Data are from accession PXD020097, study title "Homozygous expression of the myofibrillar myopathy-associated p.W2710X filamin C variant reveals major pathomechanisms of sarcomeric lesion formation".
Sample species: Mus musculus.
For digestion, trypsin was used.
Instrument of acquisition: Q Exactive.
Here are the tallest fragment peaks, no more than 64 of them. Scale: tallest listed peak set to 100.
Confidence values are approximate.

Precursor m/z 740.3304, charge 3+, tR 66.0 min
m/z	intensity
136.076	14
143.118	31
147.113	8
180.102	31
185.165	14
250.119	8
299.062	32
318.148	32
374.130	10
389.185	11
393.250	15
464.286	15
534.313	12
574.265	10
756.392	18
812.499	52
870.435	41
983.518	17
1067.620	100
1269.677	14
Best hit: (cam)-LM(ox)AGQEDSNGC(cam)INYEAFVK (85%)
Calculated mass: 2217.9671 Da; Intensity explained: 46%; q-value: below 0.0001; Source protein: Myosin light chain 3 (Myl3, P09542); Taxon: Mus musculus; Observed mass: 2217.969 Da; Residues the ladder does not order: L1-M2, G4-Q5, E6-C11, Y14-E15, F17-V18
Annotation: {"136.076": "immonium Y", "143.118": "a1+", "147.113": "y1+", "318.148": "b2+", "374.130": "int(DSNG)", "389.185": "b3+", "393.250": "y3+", "464.286": "y4+", "574.265": "b5+", "756.392": "y6+", "870.435": "y7+", "983.518": "y8+"}